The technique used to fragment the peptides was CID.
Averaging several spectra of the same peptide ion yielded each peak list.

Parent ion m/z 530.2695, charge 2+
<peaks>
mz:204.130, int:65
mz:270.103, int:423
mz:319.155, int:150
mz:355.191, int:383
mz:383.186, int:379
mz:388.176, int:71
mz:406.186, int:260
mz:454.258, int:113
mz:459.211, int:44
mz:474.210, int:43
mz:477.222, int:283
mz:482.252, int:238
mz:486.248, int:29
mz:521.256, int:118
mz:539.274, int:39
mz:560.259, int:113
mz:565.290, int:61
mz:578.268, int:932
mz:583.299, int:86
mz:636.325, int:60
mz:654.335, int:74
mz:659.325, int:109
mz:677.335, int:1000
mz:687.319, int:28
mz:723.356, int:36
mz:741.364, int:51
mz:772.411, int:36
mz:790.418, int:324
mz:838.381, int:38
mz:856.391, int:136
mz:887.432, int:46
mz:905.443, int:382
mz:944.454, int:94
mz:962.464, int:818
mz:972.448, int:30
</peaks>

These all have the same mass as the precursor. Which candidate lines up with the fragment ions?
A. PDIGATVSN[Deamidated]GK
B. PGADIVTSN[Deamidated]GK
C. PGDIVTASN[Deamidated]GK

Choose C, PGDIVTASN[Deamidated]GK.

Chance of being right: 99%
Fragment assignments:
204.130 → y2
270.103 → b3
319.155 → y3
355.191 → a4
383.186 → b4
388.176 → y4-H2O
406.186 → y4
454.258 → a5
459.211 → y5-H2O
477.222 → y5
482.252 → b5
521.256 → precursor-H2O²⁺
560.259 → y6-H2O
565.290 → b6-H2O
578.268 → y6
583.299 → b6
636.325 → b7-H2O
654.335 → b7
659.325 → y7-H2O
677.335 → y7
723.356 → b8-H2O
741.364 → b8
772.411 → y8-H2O
790.418 → y8
838.381 → b9-H2O
856.391 → b9
887.432 → y9-H2O
905.443 → y9
944.454 → y10-H2O
962.464 → y10